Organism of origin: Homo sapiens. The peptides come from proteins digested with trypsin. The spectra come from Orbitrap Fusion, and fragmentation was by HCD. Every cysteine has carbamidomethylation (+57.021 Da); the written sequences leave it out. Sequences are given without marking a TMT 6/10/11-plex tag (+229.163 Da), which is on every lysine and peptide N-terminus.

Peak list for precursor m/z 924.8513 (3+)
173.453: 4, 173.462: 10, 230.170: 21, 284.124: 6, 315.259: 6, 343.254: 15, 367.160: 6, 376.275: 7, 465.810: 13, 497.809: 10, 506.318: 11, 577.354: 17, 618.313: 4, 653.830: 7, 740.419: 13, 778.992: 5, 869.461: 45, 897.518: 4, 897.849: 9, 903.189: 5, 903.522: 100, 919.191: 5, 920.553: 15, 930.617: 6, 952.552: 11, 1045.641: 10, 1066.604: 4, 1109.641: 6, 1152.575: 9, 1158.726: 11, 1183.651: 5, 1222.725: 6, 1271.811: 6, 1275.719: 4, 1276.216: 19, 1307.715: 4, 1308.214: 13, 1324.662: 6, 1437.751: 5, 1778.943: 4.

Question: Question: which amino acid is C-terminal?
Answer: Lysine [K].

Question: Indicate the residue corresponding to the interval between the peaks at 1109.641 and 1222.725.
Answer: Between the peaks lies a gap of 113.084, matching leucine or isoleucine (L/I), for which the residue mass is 113.084.

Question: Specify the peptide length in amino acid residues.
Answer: It has 18 residues.

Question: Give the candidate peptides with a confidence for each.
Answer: LYAYEPADTALLLDNM[Oxidation]KK
Probability: 99%

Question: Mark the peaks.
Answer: y1 (376.275); y4^2+ (497.809); y5 (1109.641); y6 (1222.725); y13^2+ (952.552); b1 (343.254); b2 (506.318); b3 (577.354); b4 (740.419); b5 (869.461); b8 (1152.575); b10 (1324.662); b11 (1437.751); b14 (1778.943); y4-64 (930.617); y4-64^2+ (465.810); y5-64 (1045.641); y6-64 (1158.726); y7-64 (1271.811); y13-64^2+ (920.553); a1 (315.259); p-64^3+ (903.522); int. PAD (284.124); tag ion (230.170)

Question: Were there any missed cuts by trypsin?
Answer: Yes, 1: after K17.

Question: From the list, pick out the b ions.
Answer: b1, b2, b3, b4, b5, b8, b10, b11 and b14.